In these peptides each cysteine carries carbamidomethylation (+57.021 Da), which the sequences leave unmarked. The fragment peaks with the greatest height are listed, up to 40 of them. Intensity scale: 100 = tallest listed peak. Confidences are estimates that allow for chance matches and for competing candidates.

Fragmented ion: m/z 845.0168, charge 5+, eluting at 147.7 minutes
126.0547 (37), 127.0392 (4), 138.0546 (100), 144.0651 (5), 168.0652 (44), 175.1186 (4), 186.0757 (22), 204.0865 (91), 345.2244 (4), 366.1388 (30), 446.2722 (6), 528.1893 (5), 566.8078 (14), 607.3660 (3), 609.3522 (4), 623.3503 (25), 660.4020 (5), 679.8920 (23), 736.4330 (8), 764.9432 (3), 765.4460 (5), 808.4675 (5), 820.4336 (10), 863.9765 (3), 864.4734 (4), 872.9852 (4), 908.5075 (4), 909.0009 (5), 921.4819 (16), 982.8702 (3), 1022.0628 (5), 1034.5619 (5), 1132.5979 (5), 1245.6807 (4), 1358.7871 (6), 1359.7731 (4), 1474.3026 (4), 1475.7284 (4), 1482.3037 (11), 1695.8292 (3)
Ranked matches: no peptide assigned
Precursor neutral mass: 4220.048 Da

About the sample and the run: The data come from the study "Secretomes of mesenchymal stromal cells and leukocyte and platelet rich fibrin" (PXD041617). The sample analysed here came from Homo sapiens. The study compares the secreted proteome of human bone marrow mesenchymal stromal cells with that of leukocyte- and platelet-rich fibrin, an established growth-factor therapy, in the context of wound healing and regeneration. Conditioned media from three donors per group were analysed by label-free quantitative proteomics, with an additional pooled sample per group. Sample details: material: L-PRF conditioned medium; extract: conditioned medium, 3 kDa ultrafiltration. Digestion protease: trypsin. The mass spectrometer used was LTQ Orbitrap Elite, with HCD as the fragmentation method.